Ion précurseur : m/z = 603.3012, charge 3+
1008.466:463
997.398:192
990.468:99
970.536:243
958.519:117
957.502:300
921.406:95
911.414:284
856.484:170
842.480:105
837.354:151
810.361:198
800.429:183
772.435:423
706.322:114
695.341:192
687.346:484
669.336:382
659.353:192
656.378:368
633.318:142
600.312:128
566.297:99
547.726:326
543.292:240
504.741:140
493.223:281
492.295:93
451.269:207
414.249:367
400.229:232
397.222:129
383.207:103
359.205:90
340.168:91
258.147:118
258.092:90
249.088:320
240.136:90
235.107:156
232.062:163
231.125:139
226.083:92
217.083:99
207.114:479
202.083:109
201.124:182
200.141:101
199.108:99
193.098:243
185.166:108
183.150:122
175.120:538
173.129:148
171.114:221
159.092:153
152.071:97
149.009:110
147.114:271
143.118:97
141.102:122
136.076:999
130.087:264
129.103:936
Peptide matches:
#1 RTTPSGSLPTDEDIYR, probability 0.99
Molecular formula: C76H122N22O29; Bond coverage: 11 of 15; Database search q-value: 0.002; Peptide ends: one end was not made by the enzyme; Order not shown by the fragments: R1-T3, P4-S5, I14-Y15
Annotated peaks:
1008.466:463 y8
997.398:192 ?
990.468:99 y8-H2O
970.536:243 ?
958.519:117 ?
957.502:300 ?
921.406:95 ?
911.414:284 y7
856.484:170 ?
842.480:105 ?
837.354:151 ?
810.361:198 y6
800.429:183 b8
772.435:423 a8
706.322:114 ?
695.341:192 y5
687.346:484 b7
669.336:382 b7-H2O
659.353:192 a7
656.378:368 ?
633.318:142 ?
600.312:128 b6
566.297:99 y4
547.726:326 ?
543.292:240 b5
504.741:140 y8++
493.223:281 ?
492.295:93 ?
451.269:207 y3
414.249:367 ?
400.229:232 ?
397.222:129 ?
383.207:103 ?
359.205:90 b3
340.168:91 ?
258.147:118 internal GSL
258.092:90 ?
249.088:320 ?
240.136:90 internal GSL-H2O
235.107:156 ?
232.062:163 ?
231.125:139 ?
226.083:92 ?
217.083:99 ?
207.114:479 ?
202.083:109 ?
201.124:182 ?
200.141:101 ?
199.108:99 ?
193.098:243 ?
185.166:108 ?
183.150:122 ?
175.120:538 y1
173.129:148 ?
171.114:221 ?
159.092:153 ?
152.071:97 ?
149.009:110 ?
147.114:271 ?
143.118:97 ?
141.102:122 ?
136.076:999 immonium Y
130.087:264 ?
129.103:936 ?

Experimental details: Organisms in this study: Candidatus Kuenenia stuttgartensis and Candidatus Brocadia sapporoensis. Experimental condition: material: enrichment culture biomass. Proteolytic enzyme: trypsin. The mass spectrometer used was Q Exactive, with HCD as the fragmentation method.